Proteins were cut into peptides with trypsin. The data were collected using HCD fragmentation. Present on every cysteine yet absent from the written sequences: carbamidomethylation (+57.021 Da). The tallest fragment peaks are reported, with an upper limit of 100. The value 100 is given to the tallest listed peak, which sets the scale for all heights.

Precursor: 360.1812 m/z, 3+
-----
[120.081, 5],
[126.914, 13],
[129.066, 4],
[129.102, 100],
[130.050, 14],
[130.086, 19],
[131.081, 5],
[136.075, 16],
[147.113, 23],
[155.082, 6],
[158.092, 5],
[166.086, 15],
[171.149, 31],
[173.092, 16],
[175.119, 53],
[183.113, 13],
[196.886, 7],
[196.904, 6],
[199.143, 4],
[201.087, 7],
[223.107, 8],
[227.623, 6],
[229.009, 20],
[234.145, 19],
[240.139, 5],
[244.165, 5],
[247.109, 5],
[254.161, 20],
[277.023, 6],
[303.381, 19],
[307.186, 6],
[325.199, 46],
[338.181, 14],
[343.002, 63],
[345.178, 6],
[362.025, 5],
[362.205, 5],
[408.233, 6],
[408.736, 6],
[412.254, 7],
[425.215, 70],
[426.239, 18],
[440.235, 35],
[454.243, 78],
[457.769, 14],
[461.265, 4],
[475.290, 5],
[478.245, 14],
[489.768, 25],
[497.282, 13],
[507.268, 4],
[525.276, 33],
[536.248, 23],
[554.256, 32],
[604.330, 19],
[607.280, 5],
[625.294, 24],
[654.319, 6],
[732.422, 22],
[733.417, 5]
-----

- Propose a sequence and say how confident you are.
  {"RPAEAESYR": "near certain"}

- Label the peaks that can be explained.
  136.075 imm. Y
158.092 y(1)-NH3
173.092 AE-CO internal
175.119 y(1)
201.087 AE internal
227.623 b(4) 2+
254.161 b(2)
307.186 b(3)-H2O
325.199 b(3)
338.181 y(2)
425.215 y(3)
454.243 b(4)
497.282 a(5)
507.268 b(5)-H2O
525.276 b(5)
536.248 y(4)-H2O
554.256 y(4)
607.280 y(5)-H2O
625.294 y(5)
654.319 b(6)

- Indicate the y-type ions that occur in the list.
  y1, y2, y3, y4 and y5.

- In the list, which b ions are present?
  b2, b3, b4, b5 and b6.

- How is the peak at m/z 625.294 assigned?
  The peak at m/z 625.294 is the ion y(5), which here means the last 5 residues (AESYR), charge 1+.